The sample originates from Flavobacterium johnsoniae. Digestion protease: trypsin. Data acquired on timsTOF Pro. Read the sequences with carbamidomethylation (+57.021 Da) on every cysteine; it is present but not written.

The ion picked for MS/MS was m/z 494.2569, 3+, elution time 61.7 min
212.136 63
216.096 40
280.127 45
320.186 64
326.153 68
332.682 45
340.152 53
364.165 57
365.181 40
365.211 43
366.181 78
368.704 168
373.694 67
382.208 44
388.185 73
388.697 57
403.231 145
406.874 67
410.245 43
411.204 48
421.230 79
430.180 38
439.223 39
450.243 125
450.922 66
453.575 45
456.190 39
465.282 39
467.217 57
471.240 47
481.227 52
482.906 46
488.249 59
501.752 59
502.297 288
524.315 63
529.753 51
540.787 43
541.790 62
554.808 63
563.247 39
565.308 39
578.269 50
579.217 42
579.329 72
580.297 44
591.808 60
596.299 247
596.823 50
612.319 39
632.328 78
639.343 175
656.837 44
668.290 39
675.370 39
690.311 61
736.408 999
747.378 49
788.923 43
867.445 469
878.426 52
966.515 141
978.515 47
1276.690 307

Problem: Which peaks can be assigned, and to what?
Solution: 403.231 [y3], 502.297 [y4], 320.186 [y5^2], 736.408 [y6], 368.704 [y6^2], 867.445 [y7], 966.515 [y8], 540.787 [y9^2], 1276.690 [y11-H2O], 639.343 [y11-NH3^2], 596.299 [b6-H2O], 481.227 [b9-H2O^2], 488.249 [prec-H2O^3], 216.096 [int. TN]

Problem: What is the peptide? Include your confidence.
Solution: {"DALTNVMPHVEVR": "99%"}

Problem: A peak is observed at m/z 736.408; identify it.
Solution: m/z 736.408 is y6: the last 6 residues (PHVEVR), charge 1+.

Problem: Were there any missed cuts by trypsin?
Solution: Count: 0.

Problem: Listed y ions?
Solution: y3, y4, y5, y6, y7, y8 and y9.